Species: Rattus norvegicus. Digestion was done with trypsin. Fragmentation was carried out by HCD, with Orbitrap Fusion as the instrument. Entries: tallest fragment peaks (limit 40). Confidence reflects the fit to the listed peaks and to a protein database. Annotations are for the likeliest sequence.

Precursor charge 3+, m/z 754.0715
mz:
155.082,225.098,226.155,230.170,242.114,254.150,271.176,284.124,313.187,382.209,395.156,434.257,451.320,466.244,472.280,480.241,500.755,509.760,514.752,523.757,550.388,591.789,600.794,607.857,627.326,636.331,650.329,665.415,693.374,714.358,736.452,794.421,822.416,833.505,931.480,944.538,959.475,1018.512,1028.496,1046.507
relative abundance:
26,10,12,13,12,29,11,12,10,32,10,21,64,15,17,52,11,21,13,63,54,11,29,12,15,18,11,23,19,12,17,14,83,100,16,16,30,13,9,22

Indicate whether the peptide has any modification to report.
The answer is yes: a TMTpro tag on the N-terminus and a TMTpro tag on K16.

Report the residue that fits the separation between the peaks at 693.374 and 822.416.
The gap is 129.042, which matches glutamate (E), residue mass 129.043.

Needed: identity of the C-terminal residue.
Lysine (K)

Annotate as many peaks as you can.
451.32 (y1), 550.39 (y2), 665.42 (y3), 736.45 (y4), 833.51 (y5), 607.86 (y9^2+), 434.26 (b1), 693.37 (b4), 822.42 (b5), 959.48 (b6), 480.24 (b6^2+), 1046.51 (b7), 523.76 (b7^2+), 600.79 (b9^2+), 650.33 (b10^2+), 714.36 (b11^2+), 944.54 (y6-17), 472.28 (y6-18^2+), 1028.50 (b7-18), 514.75 (b7-18^2+), 591.79 (b9-18^2+), 794.42 (a5), 931.48 (a6), 1018.51 (a7), 155.08 (internal PG), 225.10 (internal HS), 242.11 (internal SPG), 254.15 (internal PGV), 284.12 (internal PAD), 382.21 (internal PGVQ)

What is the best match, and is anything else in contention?
#1 [TMTpro]-ETGTEHSPGVQPADVK[TMTpro] (very high, 99%)